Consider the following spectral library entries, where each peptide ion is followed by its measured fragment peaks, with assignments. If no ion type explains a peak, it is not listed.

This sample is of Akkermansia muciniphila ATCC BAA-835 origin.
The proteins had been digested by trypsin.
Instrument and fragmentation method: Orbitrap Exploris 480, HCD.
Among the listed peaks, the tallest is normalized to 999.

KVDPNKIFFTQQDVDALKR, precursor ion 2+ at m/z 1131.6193
175.12	184	y1+
212.10	38	PN internal
340.20	107	PNK internal
343.20	173	b3+
453.28	92	PNKI internal
455.22	37	DPNK internal
487.34	279	y4+
554.29	42	b5+
600.35	35	PNKIF internal
602.36	44	y5+
682.39	126	b6+
701.43	154	y6+
777.46	96	b7-H2O+
795.47	144	b7+
816.46	49	y7+
942.54	73	b8+
944.51	62	y8+
951.51	36	y16-H2O++
952.01	95	y16-NH3++
960.52	759	y16++
961.02	999	y16++ 13C
1018.04	112	y17++
1018.54	162	y17++ 13C
1067.57	42	y18++
1072.58	79	y9+
1089.61	54	b9+
1123.11	403	precursor-NH3++
1173.63	128	y10+
1320.69	154	y11+
1467.76	282	y12+
1561.79	40	b13+
1580.84	135	y13+
1775.91	37	b15+
1920.02	44	y16+
Estimated confidence: confident, 99%

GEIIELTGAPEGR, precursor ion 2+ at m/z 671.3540
102.06	71	imm E
159.08	80	a2+
175.12	221	y1+
187.07	220	b2+
199.18	127	II-CO internal
215.14	78	LT internal
227.18	66	II internal
232.14	124	y2+
243.13	152	EI internal
272.16	89	a3+
300.16	587	b3+
356.22	112	EII internal
413.24	127	b4+
458.24	428	y4+
514.29	93	a5+
529.27	162	y5+
542.28	148	b5+
586.29	840	y6+
662.35	435	precursor-H2O++
687.34	982	y7+
800.43	754	y8+
911.46	118	y9-H2O+
929.47	999	y9+
1042.55	386	y10+
Estimated confidence: confident, 99%

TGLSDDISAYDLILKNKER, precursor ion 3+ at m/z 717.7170
131.08	102	a2+
136.08	67	imm Y
143.12	83	GL-CO internal
159.08	292	b2+
171.11	36	GL internal
173.13	39	LS-CO internal
175.12	103	y1+
201.12	103	LS internal
254.15	38	b3-H2O+
272.16	157	b3+
316.15	34	LSD internal
318.09	187	SDD internal
341.18	46	b4-H2O+
359.19	56	b4+
431.18	90	LSDD internal
432.26	37	y3+
437.17	51	SAYD internal
507.33	58	y8++
546.30	144	y4+
571.24	70	b6-H2O+
589.25	77	b6+
646.37	116	y10++
674.40	171	y5+
681.89	118	y11++
711.71	35	precursor-H2O+++
725.41	528	y12++
781.95	234	y13++
787.48	285	y6+
839.46	252	y14++
888.47	42	y15-NH3++
896.98	366	y15++
900.56	151	y7+
931.49	71	y16-H2O++
931.99	96	y16-NH3++
940.49	999	y16++
997.03	96	y17++
1013.65	127	y8+
1025.55	87	y18++
1128.67	153	y9+
1291.73	136	y10+
1362.77	64	y11+
1449.81	121	y12+
Estimated confidence: confident, 99%